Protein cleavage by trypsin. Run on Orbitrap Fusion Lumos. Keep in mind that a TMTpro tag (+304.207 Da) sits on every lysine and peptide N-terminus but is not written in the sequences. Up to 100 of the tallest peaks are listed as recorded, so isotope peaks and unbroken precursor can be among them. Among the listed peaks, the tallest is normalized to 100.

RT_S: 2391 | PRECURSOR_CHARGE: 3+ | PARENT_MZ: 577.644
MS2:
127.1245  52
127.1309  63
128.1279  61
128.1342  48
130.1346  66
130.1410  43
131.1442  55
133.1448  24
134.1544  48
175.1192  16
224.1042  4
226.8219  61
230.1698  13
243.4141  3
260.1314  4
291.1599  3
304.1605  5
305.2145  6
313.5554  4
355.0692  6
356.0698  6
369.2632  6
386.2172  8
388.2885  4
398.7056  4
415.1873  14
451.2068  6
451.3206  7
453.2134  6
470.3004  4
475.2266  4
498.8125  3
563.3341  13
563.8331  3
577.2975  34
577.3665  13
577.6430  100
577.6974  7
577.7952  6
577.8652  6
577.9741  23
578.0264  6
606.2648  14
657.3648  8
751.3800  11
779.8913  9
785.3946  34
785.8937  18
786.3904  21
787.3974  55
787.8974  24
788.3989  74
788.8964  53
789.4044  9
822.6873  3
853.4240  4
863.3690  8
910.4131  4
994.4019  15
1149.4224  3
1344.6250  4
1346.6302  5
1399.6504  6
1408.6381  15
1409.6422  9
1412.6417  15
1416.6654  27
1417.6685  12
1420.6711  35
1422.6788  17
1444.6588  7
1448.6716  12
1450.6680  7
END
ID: KMAGQ[+0.9840]MGNER, high, 99%
Mods: deamidation on Q5
Cleavages seen: 9 of 9
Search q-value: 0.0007
Annotated peaks: 175.1192 y1, 304.1605 y2, 475.2266 y4, 606.2648 y5, 863.3690 y8, 994.4019 y9, 369.2632 b1^2+, 470.3004 b3^2+, 498.8125 b4^2+, 563.3341 b5^2+, 657.3648 b7^2+, 577.6430 prec^3+, 305.2145 intact tag, 127.1245 reporter, 127.1309 reporter, 128.1279 reporter, 128.1342 reporter, 130.1346 reporter, 130.1410 reporter, 131.1442 reporter, 133.1448 reporter, 134.1544 reporter, 563.8331 b5^2+ 13C